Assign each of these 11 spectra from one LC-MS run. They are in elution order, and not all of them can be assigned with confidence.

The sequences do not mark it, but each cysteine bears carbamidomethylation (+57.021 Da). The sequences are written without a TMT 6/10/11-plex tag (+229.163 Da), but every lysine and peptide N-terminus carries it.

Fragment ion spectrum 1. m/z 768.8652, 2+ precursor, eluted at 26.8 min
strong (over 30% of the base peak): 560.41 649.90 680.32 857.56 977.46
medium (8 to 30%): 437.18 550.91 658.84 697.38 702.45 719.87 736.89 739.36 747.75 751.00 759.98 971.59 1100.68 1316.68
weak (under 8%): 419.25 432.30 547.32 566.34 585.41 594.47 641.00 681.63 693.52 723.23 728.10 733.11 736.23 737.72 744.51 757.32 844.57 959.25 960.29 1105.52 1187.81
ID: TTQPSINESESD (confidence 0.99)
Bonds covered: 8 of 11
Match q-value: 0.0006
Neutral mass: 1535.716 Da
Order taken from the database: T1-T2, P4-S5, S11-D12
Fragment ions: b3 560.41, y9 977.46, b6 857.56, y6 680.32, b8 1100.68, precursor-H2O++ 759.98, b10 1316.68, b7 971.59, y4 437.18, b9 1187.81, b2 432.30, y10 1105.52, b5 744.51, y5 566.34, y4-H2O 419.25

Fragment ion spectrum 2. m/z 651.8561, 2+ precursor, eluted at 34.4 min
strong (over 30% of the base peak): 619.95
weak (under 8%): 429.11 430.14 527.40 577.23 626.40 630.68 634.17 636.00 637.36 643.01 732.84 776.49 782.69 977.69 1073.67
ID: PAEVGGM(ox)QLR (confidence 0.40)
Neutral mass: 1301.698 Da
Fragment ions: y5 619.95, precursor-H2O++ 643.01, b3 527.40

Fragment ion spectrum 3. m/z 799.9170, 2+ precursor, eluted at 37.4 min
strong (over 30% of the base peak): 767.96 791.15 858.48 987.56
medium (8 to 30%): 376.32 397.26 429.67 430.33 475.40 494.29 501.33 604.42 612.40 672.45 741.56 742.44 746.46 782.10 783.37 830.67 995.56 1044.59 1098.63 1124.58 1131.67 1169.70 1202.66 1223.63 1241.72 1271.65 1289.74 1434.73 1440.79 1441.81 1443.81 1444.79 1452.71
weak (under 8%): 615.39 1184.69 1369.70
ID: QANCYEEVK (confidence 0.99)
Bonds covered: 4 of 8
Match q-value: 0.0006
Neutral mass: 1597.819 Da
Order taken from the database: A2-E6
Fragment ions: precursor-H2O++ 791.15, y8 1241.72, b7 1124.58, y1 376.32, b8 1223.63, y2 475.40, y3 604.42, b6 995.56

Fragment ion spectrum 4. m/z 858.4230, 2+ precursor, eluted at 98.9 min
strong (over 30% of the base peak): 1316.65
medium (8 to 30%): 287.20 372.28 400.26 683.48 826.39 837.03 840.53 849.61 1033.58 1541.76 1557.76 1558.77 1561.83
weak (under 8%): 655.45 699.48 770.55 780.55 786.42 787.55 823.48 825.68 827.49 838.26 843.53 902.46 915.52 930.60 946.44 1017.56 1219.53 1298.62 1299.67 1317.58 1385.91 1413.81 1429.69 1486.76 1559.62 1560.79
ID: GLPWSCSAD(-h2o)EVQR (confidence 0.60); or GLPWSCSADE(-h2o)VQR (confidence 0.25)
Neutral mass: 1714.831 Da
Fragment ions, assuming the first: y11 1316.65, b2 400.26, a2 372.28, y9 1033.58, b1 287.20, precursor-H2O++ 849.61, b4 683.48, b12 1541.76, y11 isotope 1317.58, b11 1413.81, y10 1219.53, a4 655.45, y8 946.44, y7 786.42, b5 770.55, y12 1429.69, b7 1017.56, b6 930.60, y7 isotope 787.55, y11-NH3 1299.67, y11-H2O 1298.62, a6 902.46, y6 699.48

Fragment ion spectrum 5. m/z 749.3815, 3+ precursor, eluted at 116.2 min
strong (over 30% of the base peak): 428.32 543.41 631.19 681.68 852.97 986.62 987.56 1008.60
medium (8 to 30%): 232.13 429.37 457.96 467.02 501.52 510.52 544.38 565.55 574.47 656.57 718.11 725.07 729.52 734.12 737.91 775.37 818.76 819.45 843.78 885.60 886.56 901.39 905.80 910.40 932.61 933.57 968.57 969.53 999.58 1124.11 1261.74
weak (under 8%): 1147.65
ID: ACADATLSQITNN(deam)IDPVGR (confidence 0.75); or ACADATLSQITN(deam)NIDPVGR (confidence 0.25)
Neutral mass: 2245.123 Da
Fragment ions, assuming the first: b10++ 631.19, y5 543.41, b11++ 681.68, y4 428.32, y9 986.62, b7 932.61, b8++ 510.52, y8 885.60, b7++ 467.02, b9++ 574.47, b6 819.45, b15++ 910.40, y5 isotope 544.38, b7 isotope 933.57, b9-H2O++ 565.55, y4 isotope 429.37, b14-H2O++ 843.78, y2 232.13, y6 656.57, b12-H2O++ 729.52, y9-H2O 968.57, b9 1147.65

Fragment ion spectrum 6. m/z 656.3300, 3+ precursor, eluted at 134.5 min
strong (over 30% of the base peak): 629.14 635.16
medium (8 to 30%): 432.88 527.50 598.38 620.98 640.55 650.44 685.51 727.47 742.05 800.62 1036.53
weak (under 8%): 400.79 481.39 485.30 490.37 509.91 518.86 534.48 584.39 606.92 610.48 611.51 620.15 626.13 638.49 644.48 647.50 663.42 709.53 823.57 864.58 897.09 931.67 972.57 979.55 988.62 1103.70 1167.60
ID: ILALCMGN(deam)HELYM(ox)R (confidence 0.99)
Bonds covered: 11 of 13
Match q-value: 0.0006
Neutral mass: 1965.968 Da
Order taken from the database: I1-A3
Fragment ions: b9++ 620.98, b4 640.55, y5 727.47, b5 800.62, precursor-H2O+++ 650.44, b10++ 685.51, b3 527.50, y8 1036.53, y6++ 432.88, y4 598.38, b11++ 742.05, b8 1103.70, b7 988.62, y5-H2O 709.53, y7++ 490.37, y9++ 584.39, b6 931.67, y3 485.30, b13++ 897.09, b12++ 823.57, y8++ 518.86, y6 864.58, y7 979.55, y9 1167.60, y8-H2O++ 509.91

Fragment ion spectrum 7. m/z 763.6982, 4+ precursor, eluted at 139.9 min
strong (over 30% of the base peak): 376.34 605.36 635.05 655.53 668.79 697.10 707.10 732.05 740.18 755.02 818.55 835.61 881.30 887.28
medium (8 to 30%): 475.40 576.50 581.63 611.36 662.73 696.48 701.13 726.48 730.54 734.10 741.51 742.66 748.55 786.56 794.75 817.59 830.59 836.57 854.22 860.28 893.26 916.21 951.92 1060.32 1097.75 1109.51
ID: LKPPANIAQPVATAATDVSN(deam)GTVK (confidence 0.80)
Neutral mass: 3050.764 Da
Fragment ions: y6 835.61, y1 376.34, b9++ 696.48, y5 748.55, y6-H2O 817.59, b15++ 951.92, y2 475.40, y5-H2O 730.54, b18++ 1109.51, y3 576.50, b11++ 794.75, y6 isotope 836.57, y10++ 611.36, b14++ 916.21

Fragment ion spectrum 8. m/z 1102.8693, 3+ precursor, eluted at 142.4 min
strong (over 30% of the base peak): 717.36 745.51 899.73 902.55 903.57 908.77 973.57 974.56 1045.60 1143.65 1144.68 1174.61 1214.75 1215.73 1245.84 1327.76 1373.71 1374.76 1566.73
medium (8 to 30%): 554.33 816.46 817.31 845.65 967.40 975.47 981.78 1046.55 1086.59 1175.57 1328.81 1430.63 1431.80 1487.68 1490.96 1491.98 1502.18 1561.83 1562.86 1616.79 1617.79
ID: GEEAEASAAEAQGGEQAYLAGLAGQYHLER picked at isotope +1 (confidence 0.98)
Bonds covered: 19 of 29
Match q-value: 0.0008
Neutral mass: 3305.586 Da (M+1 peak)
Order taken from the database: G1-E5, S7-A9, A11-Q12, G24-Q25, H27-E29
Fragment ions: b17++ 908.77, y10 1143.65, b10 1174.61, y7 902.55, y10 isotope 1144.68, y8 973.57, y11 1214.75, b29++ 1566.73, b5 745.51, b12 1373.71, y24++ 1245.84, b12 isotope 1374.76, y11 isotope 1215.73, b9 1045.60, y12 1327.76, b17-H2O++ 899.73, y5 717.36, b6 816.46, y12 isotope 1328.81, y4 554.33, b10 isotope 1175.57, y13 1490.96, y14 1561.83, b14 1487.68, y15++ or y6 845.65, y9 1086.59, b13 1430.63, y14 isotope 1562.86, b13 isotope 1431.80, b6 isotope 817.31, b15 1616.79, y18++ 967.40

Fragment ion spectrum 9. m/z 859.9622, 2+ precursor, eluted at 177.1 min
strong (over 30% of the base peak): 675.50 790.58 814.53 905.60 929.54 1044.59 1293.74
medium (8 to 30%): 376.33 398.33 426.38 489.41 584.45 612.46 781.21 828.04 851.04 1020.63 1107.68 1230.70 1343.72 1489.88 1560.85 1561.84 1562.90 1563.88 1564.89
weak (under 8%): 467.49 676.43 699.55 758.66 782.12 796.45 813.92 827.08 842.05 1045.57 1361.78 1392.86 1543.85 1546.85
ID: PVWSDDDWLK (confidence 0.99)
Bonds covered: 9 of 9
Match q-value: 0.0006
Neutral mass: 1717.910 Da
Order taken from the database: none
Fragment ions: b7 1044.59, y3 675.50, b5 814.53, y4 790.58, b6 929.54, y8 1293.74, y5 905.60, y7 1107.68, b9 1343.72, y1 376.33, b2 426.38, precursor-H2O++ 851.04, b3 612.46, b8 1230.70, y6 1020.63, y2 489.41, a2 398.33, a3 584.45, b7 isotope 1045.57, b4 699.55, y9 1392.86, y3 isotope 676.43, b5-H2O 796.45

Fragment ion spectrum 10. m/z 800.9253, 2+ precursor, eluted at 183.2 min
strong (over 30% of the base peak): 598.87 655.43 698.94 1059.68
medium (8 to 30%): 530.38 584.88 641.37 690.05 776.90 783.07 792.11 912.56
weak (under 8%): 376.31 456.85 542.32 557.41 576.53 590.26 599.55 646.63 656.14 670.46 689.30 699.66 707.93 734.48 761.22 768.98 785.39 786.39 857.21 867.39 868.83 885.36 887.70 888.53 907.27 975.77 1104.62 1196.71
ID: NVNIQNFHISW (confidence 0.99)
Bonds covered: 7 of 10
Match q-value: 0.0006
Neutral mass: 1599.836 Da
Order taken from the database: N1-N3, Q5-N6
Fragment ions: b8++ 598.87, b9++ 655.43, b10++ 698.94, b7 1059.68, b10-H2O++ 690.05, precursor-H2O++ 792.11, b6 912.56, b4 670.46, y4 542.32, y5 689.30, b8 1196.71, b3 557.41, y6-H2O 785.39

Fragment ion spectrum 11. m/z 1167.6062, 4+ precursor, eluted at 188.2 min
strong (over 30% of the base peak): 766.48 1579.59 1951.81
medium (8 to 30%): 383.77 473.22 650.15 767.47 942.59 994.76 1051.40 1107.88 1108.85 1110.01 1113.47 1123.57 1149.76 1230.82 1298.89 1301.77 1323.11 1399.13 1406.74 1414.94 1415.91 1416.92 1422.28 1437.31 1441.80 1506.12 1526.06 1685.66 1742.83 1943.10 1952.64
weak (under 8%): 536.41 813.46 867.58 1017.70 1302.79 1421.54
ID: THLYTLILNPDN(deam)SFEILVDQSVVNSGNLLNDMTPPVNPSR (confidence 0.35); or THLYTLILNPDNSFEILVDQSVVNSGNLLNDMTPPVNPSR picked at isotope +1 (confidence 0.15); or THLYTLILN(deam)PDNSFEILVDQSVVNSGNLLNDMTPPVNPSR (confidence 0.10); or THLYTLILNPDNSFEILVDQSVVNSGNLLN(deam)DMTPPVNPSR (confidence 0.10)
Neutral mass: 4666.396 Da
Fragment ions, assuming the first: b33++ 1951.81, y29++ 1579.59, y7 766.48, y7++ 383.77, b9++ 650.15, y31++ 1685.66, y4 473.22, y32++ 1742.83, b16++ 1051.40, y7 isotope 767.47, b9 1298.89, y10 1113.47, b21++ 1323.11, b23++ 1421.54, b7++ 536.41, y8 867.58

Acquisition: Sample origin: Homo sapiens. Conditions of this sample: run type: fraction series; strain: Jurkat; material: cells; health: T-cell acute lymphoblastic leukemia cell line; time: 4 hours; tmt channels: vehicle (DMSO) x3, ALV1 1 µM, ALV2 1 µM; fraction: 20. Digestion: trypsin. For these measurements the instrument was Orbitrap Fusion Lumos and fragmentation was done by CID. Fragment tolerance: 0.5 m/z.